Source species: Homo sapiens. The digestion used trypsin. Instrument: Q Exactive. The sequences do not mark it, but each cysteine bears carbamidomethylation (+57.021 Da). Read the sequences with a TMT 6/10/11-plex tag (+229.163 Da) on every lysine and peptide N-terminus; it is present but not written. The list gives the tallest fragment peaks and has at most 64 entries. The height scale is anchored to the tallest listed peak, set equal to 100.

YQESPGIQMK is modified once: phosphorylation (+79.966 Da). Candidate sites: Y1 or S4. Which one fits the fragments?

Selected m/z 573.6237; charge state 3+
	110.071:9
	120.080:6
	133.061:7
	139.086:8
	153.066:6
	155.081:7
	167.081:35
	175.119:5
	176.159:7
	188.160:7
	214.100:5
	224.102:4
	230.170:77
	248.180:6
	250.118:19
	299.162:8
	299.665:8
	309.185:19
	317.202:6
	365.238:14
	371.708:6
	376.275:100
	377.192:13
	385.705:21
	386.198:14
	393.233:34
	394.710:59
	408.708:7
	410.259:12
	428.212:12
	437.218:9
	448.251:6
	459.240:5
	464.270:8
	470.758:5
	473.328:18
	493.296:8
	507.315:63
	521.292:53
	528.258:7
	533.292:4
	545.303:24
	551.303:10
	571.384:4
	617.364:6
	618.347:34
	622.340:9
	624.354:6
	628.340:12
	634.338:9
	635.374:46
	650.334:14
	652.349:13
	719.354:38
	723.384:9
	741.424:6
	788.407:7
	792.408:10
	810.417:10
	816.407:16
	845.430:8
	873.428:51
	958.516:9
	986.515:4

Evidence: b1 at 393.233, b2 at 521.292 and b3 at 650.334. Fits S4. Does not fit Y1. The modified residue is S4: YQES[+79.9663]PGIQMK.

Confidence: 0.99
Labelled peaks: 376.275 = y1 +K; 507.315 = y2 +M; 635.374 = y3 +Q; 393.233 = b1 +Y; 521.292 = b2 +Q; 650.334 = b3 +E; 617.364 = y3-H2O; 618.347 = y3-NH3; 719.354 = b4-H3PO4; 816.407 = b5-H3PO4; 873.428 = b6-H3PO4; 986.515 = b7-H3PO4; 365.238 = a1; 493.296 = a2; 622.340 = a3; 155.081 = internal PG; 230.170 = intact tag